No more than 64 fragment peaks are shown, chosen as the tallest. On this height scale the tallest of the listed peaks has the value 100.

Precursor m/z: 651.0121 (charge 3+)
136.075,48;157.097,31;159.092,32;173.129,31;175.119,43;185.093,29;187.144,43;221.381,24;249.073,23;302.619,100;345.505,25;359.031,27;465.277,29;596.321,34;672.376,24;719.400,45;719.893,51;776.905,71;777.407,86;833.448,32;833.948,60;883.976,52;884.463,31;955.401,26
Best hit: SPTLDVFFDTIAAERLR (very likely, 90%)
Formula: C88H139N23O27
Monoisotopic mass: 1950.0211 Da
Precursor mass error: -3.4 ppm
Matched intensity: 51%
Backbone bonds with an ion: 7 of 16
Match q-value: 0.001
Order not fixed by the main ion series: S1-P2, V6-F7, F8-D9, T10-L16
Identified fragments: 777.407 y13^2+ isotope | 776.905 y13^2+ | 833.948 y14^2+ isotope | 883.976 y15^2+ | 719.400 y12^2+ | 175.119 y1 | 596.321 y10^2+ | 833.448 y14^2+ | 157.097 a2 | 185.093 b2 | 465.277 y8^2+

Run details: The analysed material came from Aspergillus brasiliensis CBS 101740. Conditions of this sample: strain: CBS 101740; material: conidia; treatment: untreated control; dose: 0 J/cm2. Digestion of the proteins employed trypsin. Acquisition was done on Q Exactive HF.